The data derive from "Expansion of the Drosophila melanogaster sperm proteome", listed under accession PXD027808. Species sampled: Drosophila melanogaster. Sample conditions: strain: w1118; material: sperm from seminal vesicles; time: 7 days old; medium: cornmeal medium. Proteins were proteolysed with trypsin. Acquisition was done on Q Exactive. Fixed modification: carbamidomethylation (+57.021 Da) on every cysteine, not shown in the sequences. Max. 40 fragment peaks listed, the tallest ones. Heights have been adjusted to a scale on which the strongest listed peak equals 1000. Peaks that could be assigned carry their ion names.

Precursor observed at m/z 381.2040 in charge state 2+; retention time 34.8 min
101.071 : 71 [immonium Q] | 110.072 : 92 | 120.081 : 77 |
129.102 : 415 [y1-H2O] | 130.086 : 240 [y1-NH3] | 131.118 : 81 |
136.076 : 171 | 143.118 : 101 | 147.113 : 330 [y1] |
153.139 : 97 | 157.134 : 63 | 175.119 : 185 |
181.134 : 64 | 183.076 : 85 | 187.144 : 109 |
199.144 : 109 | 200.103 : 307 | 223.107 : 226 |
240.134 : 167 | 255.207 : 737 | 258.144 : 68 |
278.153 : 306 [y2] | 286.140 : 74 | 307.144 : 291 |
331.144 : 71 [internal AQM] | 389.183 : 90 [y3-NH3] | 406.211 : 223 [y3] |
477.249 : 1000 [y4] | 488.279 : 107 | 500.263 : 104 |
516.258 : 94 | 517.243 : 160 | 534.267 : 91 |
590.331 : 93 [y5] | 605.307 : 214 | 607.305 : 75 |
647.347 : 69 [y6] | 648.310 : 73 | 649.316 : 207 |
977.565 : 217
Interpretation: NGIAQMK (0.99)
Calculated mass: 760.3902 Da
Intensity explained: 40%
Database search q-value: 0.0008
Taxon: Drosophila melanogaster